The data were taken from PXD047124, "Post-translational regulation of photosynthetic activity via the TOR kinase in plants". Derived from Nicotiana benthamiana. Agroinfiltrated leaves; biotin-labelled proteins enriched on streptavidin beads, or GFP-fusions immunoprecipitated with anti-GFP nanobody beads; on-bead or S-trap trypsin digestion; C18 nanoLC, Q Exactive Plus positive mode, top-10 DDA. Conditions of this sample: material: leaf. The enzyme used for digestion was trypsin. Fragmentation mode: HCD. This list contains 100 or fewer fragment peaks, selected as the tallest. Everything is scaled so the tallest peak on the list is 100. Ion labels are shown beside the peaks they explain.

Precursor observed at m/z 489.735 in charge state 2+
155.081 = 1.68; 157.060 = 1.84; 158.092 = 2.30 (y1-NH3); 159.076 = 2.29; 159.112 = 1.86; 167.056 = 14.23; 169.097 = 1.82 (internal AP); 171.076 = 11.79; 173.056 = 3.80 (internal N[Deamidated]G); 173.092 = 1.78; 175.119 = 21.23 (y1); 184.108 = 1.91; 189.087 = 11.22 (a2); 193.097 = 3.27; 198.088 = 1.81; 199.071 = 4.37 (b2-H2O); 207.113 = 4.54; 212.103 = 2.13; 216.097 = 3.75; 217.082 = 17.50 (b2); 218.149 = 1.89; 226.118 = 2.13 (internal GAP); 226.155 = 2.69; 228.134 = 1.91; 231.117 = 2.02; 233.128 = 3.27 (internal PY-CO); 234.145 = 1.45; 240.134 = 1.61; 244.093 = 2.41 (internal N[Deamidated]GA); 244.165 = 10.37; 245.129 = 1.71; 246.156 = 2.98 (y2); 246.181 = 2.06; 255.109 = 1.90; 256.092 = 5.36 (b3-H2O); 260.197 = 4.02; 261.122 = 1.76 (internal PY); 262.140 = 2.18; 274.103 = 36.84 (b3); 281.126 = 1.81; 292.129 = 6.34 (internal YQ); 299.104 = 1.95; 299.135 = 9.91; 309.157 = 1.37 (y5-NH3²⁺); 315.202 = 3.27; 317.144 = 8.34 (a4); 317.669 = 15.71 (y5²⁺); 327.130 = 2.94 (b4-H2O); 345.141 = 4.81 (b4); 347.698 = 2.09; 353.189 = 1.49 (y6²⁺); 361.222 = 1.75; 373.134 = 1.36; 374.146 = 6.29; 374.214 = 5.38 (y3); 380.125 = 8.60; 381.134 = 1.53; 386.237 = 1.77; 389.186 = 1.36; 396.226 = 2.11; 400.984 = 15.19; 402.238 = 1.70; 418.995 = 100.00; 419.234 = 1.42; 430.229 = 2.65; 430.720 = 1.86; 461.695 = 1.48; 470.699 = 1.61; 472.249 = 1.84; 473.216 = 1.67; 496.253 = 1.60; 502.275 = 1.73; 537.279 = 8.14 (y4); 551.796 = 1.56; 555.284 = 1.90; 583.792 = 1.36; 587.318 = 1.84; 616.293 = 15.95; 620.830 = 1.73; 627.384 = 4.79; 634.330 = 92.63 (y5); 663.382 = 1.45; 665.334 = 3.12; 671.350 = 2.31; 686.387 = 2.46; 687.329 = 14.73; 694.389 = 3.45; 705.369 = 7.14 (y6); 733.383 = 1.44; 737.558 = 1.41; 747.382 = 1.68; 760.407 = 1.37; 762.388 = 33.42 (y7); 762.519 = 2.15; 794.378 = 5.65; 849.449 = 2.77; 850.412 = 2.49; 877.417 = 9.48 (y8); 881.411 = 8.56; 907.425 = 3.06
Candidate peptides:
  TN[Deamidated]GAPYQAR (99%)
Calculated monoisotopic mass: 977.4567 Da
Bonds covered: 8 of 8
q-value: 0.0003
Residues the ladder does not order: none